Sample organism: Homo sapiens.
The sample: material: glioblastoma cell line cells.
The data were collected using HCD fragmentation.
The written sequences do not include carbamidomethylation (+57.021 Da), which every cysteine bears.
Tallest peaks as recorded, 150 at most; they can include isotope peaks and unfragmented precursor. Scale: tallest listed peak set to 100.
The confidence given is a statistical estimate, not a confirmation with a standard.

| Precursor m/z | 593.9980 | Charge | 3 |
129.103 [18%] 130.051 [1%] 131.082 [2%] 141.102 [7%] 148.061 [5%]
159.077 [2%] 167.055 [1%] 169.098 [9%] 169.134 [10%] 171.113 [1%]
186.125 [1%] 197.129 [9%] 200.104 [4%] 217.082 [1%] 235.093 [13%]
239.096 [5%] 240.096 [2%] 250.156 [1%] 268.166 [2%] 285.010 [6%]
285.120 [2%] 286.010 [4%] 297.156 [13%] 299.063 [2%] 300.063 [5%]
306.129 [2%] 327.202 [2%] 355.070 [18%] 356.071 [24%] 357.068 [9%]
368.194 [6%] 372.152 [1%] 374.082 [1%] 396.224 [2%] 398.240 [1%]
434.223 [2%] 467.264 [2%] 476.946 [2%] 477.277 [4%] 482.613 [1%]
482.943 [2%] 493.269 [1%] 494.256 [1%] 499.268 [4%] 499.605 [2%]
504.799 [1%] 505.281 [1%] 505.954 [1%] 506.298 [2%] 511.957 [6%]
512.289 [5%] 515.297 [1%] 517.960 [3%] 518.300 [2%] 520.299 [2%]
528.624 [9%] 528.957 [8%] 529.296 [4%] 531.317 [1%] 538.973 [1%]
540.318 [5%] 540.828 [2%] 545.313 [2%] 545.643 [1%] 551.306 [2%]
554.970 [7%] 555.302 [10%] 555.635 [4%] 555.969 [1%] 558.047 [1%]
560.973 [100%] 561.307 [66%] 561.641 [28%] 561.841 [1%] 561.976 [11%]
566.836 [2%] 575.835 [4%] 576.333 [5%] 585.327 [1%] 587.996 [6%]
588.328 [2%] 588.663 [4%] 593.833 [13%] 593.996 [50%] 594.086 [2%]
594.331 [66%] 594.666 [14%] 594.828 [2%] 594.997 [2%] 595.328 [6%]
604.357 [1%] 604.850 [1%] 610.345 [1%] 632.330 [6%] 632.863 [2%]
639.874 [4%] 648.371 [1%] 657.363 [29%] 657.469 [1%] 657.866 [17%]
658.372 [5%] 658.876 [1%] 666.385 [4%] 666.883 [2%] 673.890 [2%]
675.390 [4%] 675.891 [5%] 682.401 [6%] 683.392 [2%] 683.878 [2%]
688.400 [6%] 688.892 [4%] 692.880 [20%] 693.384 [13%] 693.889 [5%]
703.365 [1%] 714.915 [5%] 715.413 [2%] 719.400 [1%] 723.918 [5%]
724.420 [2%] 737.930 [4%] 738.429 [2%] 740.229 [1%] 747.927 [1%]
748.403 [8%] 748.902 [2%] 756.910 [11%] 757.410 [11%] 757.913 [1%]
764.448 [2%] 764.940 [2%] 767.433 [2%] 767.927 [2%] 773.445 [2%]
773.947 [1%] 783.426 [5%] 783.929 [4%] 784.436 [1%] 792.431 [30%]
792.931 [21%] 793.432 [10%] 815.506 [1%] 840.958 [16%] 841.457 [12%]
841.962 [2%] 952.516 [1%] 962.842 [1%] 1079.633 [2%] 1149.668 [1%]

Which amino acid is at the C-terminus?
Glutamate, written E.

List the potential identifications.
VPAQAPKRTQAPTKASE (confidence 99%)

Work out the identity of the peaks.
| m/z | ion |
|---|---|
| 148.061 | y1 |
| 235.093 | y2 |
| 306.129 | y3 |
| 434.223 | y4 |
| 632.330 | y6 |
| 703.365 | y7 |
| 657.363 | y12++ |
| 692.880 | y13++ |
| 756.910 | y14++ |
| 792.431 | y15++ |
| 528.624 | y15+++ |
| 840.958 | y16++ |
| 560.973 | y16+++ |
| 197.129 | b2 |
| 268.166 | b3 |
| 396.224 | b4 |
| 467.264 | b5 |
| 673.890 | b13++ |
| 737.930 | b14++ |
| 773.445 | b15++ |
| 130.051 | y1-H2O |
| 217.082 | y2-H2O |
| 683.878 | y13-H2O++ |
| 748.403 | y14-NH3++ |
| 783.426 | y15-H2O++ |
| 250.156 | b3-H2O |
| 675.390 | b7-NH3 |
| 764.448 | b15-H2O++ |
| 764.940 | b15-NH3++ |
| 169.134 | a2 |
| 587.996 | precursor-H2O+++ |
| 593.996 | precursor+++ |
| 297.156 | int(PAQ) |
| 327.202 | int(PTK) |
| 368.194 | int(PAQA) |
| 398.240 | int(APTK) |
| 682.401 | int(PKRTQA) |
| 528.957 | y15+++ isotope |
| 529.296 | y15+++ 2nd isotope |
| 561.307 | y16+++ isotope |
| 561.641 | y16+++ 2nd isotope |
| 561.976 | y16+++ 3rd isotope |
| 588.328 | precursor-H2O+++ isotope |
| 588.663 | precursor-H2O+++ 2nd isotope |
| 594.331 | precursor+++ isotope |
| 594.666 | precursor+++ 2nd isotope |
| 594.997 | precursor+++ 3rd isotope |
| 657.866 | y12++ isotope |
| 658.372 | y12++ 2nd isotope |
| 658.876 | y12++ 3rd isotope |
| 693.384 | y13++ isotope |
| 693.889 | y13++ 2nd isotope |
| 738.429 | b14++ isotope |
| 748.902 | y14-NH3++ isotope |
| 757.410 | y14++ isotope |
| 757.913 | y14++ 2nd isotope |
| 773.947 | b15++ isotope |
| 783.929 | y15-H2O++ isotope |
| 784.436 | y15-H2O++ 2nd isotope |
| 792.931 | y15++ isotope |
| 793.432 | y15++ 2nd isotope |
| 841.457 | y16++ isotope |
| 841.962 | y16++ 2nd isotope |